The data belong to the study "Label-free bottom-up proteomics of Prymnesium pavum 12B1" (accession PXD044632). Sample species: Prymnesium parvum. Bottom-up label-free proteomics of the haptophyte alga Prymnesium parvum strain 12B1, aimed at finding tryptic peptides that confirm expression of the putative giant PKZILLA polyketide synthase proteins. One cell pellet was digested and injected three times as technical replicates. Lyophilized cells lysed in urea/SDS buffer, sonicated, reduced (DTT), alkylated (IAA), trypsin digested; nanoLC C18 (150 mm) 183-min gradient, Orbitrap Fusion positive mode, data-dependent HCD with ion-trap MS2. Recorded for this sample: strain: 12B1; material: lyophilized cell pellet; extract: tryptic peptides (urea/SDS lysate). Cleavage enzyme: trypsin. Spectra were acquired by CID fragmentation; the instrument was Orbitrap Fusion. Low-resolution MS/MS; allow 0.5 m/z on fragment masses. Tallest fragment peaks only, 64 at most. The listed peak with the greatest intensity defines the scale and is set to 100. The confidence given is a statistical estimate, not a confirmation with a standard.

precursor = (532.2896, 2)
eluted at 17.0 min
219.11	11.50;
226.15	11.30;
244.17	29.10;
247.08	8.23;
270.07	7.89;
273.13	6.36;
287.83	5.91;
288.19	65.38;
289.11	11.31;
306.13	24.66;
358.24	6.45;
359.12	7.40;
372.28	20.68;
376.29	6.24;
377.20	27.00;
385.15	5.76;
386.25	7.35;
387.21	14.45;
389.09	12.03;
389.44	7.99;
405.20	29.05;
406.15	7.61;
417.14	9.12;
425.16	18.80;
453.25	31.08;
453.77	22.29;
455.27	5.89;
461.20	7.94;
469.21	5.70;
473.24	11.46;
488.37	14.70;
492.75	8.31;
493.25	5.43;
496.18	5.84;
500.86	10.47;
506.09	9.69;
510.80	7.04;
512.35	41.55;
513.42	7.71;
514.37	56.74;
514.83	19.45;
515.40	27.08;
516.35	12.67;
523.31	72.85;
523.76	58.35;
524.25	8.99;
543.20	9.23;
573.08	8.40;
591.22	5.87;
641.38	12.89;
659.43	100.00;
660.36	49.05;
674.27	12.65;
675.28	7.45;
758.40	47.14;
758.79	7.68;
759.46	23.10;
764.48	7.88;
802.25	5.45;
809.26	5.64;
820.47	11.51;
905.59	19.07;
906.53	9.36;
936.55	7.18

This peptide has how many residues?
It contains 10 residues.

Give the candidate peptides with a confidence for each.
GTFVEGTKPK, probability 99%

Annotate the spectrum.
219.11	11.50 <?>;
226.15	11.30 <y_2-18>;
244.17	29.10 <y_2>;
247.08	8.23 <?>;
270.07	7.89 <?>;
273.13	6.36 <?>;
287.83	5.91 <?>;
288.19	65.38 <b_3-18>;
289.11	11.31 <?>;
306.13	24.66 <b_3>;
358.24	6.45 <?>;
359.12	7.40 <?>;
372.28	20.68 <y_3>;
376.29	6.24 <?>;
377.20	27.00 <a_4>;
385.15	5.76 <?>;
386.25	7.35 <?>;
387.21	14.45 <b_4-18>;
389.09	12.03 <?>;
389.44	7.99 <?>;
405.20	29.05 <b_4>;
406.15	7.61 <b_4 iso1>;
417.14	9.12 <?>;
425.16	18.80 <?>;
453.25	31.08 <y_8^2+>;
453.77	22.29 <?>;
455.27	5.89 <y_4-18>;
461.20	7.94 <?>;
469.21	5.70 <?>;
473.24	11.46 <y_4>;
488.37	14.70 <?>;
492.75	8.31 <?>;
493.25	5.43 <?>;
496.18	5.84 <?>;
500.86	10.47 <?>;
506.09	9.69 <?>;
510.80	7.04 <?>;
512.35	41.55 <?>;
513.42	7.71 <?>;
514.37	56.74 <?>;
514.83	19.45 <?>;
515.40	27.08 <?>;
516.35	12.67 <?>;
523.31	72.85 <precursor-18^2+>;
523.76	58.35 <?>;
524.25	8.99 <?>;
543.20	9.23 <?>;
573.08	8.40 <?>;
591.22	5.87 <b_6>;
641.38	12.89 <y_6-18>;
659.43	100.00 <y_6>;
660.36	49.05 <y_6 iso1>;
674.27	12.65 <b_7-18>;
675.28	7.45 <?>;
758.40	47.14 <y_7>;
758.79	7.68 <?>;
759.46	23.10 <?>;
764.48	7.88 <?>;
802.25	5.45 <?>;
809.26	5.64 <?>;
820.47	11.51 <b_8>;
905.59	19.07 <y_8>;
906.53	9.36 <y_8 iso1>;
936.55	7.18 <?>